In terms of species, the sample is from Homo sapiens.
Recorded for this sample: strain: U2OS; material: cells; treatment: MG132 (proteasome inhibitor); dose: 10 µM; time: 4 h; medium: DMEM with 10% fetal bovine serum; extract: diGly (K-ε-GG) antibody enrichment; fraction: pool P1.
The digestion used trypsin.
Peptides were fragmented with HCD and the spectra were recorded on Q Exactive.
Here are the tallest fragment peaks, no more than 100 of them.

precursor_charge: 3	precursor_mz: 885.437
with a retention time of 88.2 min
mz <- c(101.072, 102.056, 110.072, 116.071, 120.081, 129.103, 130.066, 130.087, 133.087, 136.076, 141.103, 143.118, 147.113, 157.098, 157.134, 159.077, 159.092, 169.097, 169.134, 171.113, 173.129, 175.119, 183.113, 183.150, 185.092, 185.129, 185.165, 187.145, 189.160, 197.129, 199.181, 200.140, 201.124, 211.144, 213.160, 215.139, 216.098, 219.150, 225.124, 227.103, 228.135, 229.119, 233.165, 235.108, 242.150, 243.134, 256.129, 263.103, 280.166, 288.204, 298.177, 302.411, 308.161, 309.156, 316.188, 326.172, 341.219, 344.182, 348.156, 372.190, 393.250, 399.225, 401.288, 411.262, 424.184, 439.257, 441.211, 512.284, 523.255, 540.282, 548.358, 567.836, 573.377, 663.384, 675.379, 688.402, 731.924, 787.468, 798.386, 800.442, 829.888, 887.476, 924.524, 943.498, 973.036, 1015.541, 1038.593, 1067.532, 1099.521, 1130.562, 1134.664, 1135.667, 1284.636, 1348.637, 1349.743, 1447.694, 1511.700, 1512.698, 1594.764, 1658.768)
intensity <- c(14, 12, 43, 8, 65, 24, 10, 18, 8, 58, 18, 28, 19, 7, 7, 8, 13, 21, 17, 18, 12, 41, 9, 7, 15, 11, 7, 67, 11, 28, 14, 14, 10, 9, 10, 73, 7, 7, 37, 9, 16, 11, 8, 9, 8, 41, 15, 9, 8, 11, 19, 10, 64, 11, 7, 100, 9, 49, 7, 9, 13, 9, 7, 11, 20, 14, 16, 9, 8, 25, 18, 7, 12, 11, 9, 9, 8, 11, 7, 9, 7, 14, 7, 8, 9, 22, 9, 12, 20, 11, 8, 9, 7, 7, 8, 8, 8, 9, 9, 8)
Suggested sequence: ELTIPASANVFYAM(ox)DGASHDFLLR
Confidence: 99%
Modified residues: oxidation on M14 | Calculated mass: 2653.2846 Da | Explained intensity: 53% | Backbone bonds with an ion: 15 of 23 | Residues whose order the peaks leave open: E1-L2, P5-V10, A13-M14, G16-A17
Fragment matches: 102.056 a_1; 110.072 imm H; 120.081 imm F; 136.076 imm Y; 141.103 internal PA-CO; 159.077 internal AS; 169.097 internal PA; 175.119 y_1; 183.150 internal IP-CO; 211.144 internal IP; 215.139 a_2; 216.098 internal GAS; 225.124 b_2-H2O; 235.108 internal YA; 243.134 b_2; 256.129 internal PAS; 263.103 internal DF; 288.204 y_2; 316.188 a_3; 326.172 b_3-H2O; 344.182 b_3; 372.190 internal SANV; 401.288 y_3; 439.257 b_4-H2O; 441.211 internal PASAN; 540.282 internal PASANV; 548.358 y_4; 663.384 y_5; 800.442 y_6; 829.888 y_14++; 887.476 y_7; 1015.541 y_9; 1099.521 y_20++; 1130.562 y_10; 1284.636 y_12-CH4SO; 1348.637 y_12; 1447.694 y_13-CH4SO; 1511.700 y_13; 1512.698 y_13 13C; 1594.764 y_14-CH4SO; 1658.768 y_14